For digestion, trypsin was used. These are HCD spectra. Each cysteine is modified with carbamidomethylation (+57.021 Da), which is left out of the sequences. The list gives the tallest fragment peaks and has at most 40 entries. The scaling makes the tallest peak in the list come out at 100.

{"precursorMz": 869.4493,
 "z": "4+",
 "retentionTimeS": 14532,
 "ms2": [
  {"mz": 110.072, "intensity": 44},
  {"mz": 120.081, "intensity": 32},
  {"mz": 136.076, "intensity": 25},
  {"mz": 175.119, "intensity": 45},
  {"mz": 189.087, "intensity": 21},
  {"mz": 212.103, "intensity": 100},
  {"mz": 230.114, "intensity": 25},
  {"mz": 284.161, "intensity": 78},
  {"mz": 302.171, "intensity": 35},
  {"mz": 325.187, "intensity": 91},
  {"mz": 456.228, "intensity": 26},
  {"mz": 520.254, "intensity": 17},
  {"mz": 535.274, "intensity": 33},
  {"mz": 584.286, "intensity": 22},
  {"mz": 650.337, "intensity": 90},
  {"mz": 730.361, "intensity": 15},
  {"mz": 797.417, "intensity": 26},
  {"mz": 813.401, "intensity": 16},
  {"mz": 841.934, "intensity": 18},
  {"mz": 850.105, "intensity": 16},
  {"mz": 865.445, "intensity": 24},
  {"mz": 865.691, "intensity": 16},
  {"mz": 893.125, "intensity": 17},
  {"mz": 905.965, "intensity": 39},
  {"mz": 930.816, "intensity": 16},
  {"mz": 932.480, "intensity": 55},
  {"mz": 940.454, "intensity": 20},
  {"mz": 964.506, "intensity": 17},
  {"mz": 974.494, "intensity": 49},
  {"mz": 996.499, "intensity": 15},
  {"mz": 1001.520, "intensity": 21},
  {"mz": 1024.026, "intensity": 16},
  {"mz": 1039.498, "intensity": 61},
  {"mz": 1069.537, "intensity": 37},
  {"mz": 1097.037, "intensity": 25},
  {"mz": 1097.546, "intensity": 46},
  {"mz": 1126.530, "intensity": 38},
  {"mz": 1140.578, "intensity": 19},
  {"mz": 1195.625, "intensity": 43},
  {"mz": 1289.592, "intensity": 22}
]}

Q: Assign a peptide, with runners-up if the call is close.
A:
1. PNLMQTLEGTPVFVHAGPFANIAHGNSSIIADR 99%

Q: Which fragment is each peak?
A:
* 110.072 = H immonium
* 120.081 = F immonium
* 175.119 = y1
* 212.103 = b2
* 230.114 = int QT
* 325.187 = b3
* 456.228 = b4
* 535.274 = y10^2
* 584.286 = b5
* 797.417 = y23^3
* 841.934 = y16^2
* 850.105 = y25^3
* 893.125 = y26^3
* 905.965 = y18^2
* 930.816 = y27^3
* 932.480 = y9
* 964.506 = y28^3
* 974.494 = y19^2
* 1024.026 = y20^2
* 1069.537 = y10
* 1140.578 = y11
* 1195.625 = y23^2

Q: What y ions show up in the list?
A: y1, y9, y10, y11, y16, y18, y19, y20, y23, y25, y26, y27 and y28.

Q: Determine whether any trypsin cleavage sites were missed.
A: The peptide contains none.